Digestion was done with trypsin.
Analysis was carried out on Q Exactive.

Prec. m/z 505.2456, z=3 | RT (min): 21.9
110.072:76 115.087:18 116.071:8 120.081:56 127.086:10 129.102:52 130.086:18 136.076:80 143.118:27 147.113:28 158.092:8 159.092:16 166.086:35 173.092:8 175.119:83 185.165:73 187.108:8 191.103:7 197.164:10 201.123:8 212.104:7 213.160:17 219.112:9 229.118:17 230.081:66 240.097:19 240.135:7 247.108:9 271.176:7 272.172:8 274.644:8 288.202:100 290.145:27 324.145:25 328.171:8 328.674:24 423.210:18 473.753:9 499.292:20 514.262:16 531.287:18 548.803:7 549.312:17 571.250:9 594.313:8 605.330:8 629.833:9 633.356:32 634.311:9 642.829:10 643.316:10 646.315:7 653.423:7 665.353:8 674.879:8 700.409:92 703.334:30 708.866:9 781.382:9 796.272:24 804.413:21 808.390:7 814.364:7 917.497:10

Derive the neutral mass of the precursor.
1512.715 Da. Working: subtract the proton mass 1.00728 from the m/z, then multiply by 3.

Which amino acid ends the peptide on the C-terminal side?
Arginine [R].

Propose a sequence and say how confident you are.
VWHM[+15.9949]LQGDQDLR
ID confidence: very high

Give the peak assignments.
110.072: immonium H, 158.092: y1-NH3, 159.092: immonium W, 175.119: y1, 271.176: y2-NH3, 288.202: y2, 423.210: b3, 514.262: y4-NH3, 531.287: y4, 646.315: y5, 703.334: y6, 804.413: b7-CH4SO, 814.364: y7-NH3

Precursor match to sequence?
The computed m/z is 505.2454; the error is therefore +0.4 ppm.

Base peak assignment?
The peak at m/z 288.202 is assigned to y2, which represents the last 2 residues (LR), charge 1+.

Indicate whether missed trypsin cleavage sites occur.
None present.